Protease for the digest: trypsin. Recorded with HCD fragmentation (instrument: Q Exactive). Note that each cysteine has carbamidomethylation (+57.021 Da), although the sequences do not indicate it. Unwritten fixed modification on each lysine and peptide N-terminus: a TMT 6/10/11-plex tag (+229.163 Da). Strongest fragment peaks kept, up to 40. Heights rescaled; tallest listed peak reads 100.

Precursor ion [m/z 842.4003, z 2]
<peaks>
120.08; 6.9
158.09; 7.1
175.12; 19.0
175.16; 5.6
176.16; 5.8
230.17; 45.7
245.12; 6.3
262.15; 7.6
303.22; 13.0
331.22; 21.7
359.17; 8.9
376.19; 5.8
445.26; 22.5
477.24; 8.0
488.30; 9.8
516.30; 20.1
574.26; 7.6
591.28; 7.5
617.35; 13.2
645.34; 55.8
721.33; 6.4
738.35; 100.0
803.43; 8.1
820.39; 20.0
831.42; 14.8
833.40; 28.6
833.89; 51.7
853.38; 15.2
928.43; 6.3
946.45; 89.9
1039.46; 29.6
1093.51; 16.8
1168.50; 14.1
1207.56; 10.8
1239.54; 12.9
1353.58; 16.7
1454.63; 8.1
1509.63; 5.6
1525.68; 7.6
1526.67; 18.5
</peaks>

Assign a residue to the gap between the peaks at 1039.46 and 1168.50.
A difference of 129.04 is observed; it matches glutamate (E), residue mass 129.04.

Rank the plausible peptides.
- TNAEWDFNTNSR [confident, 99%]

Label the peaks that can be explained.
738.35 (y6), 946.45 (b6), 645.34 (b4), 833.89 (precursor-17(2+)), 230.17 (whole tag), 1039.46 (y8), 833.40 (precursor-18(2+)), 445.26 (b2), 331.22 (b1), 516.30 (b3), 175.12 (y1), 1093.51 (b7), 1353.58 (y11), 853.38 (y7), 831.42 (b5), 1168.50 (y9), 617.35 (a4), 303.22 (a1), 1239.54 (y10), 1207.56 (b8), 488.30 (a3), 359.17 (y3-17), 803.43 (a5), 477.24 (y4), 574.26 (y5-17), 262.15 (y2), 591.28 (y5), 158.09 (y1-17), 120.08 (immonium F), 721.33 (y6-17), 928.43 (b6-18), 245.12 (y2-17), 376.19 (y3)

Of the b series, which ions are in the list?
b1, b2, b3, b4, b5, b6, b7 and b8.

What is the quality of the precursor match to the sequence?
The calculated m/z comes out at 842.3999, for an error of +0.5 ppm.

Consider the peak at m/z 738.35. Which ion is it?
The annotation at m/z 738.35 is y6, which stands for the last 6 residues (FNTNSR), charge 1+.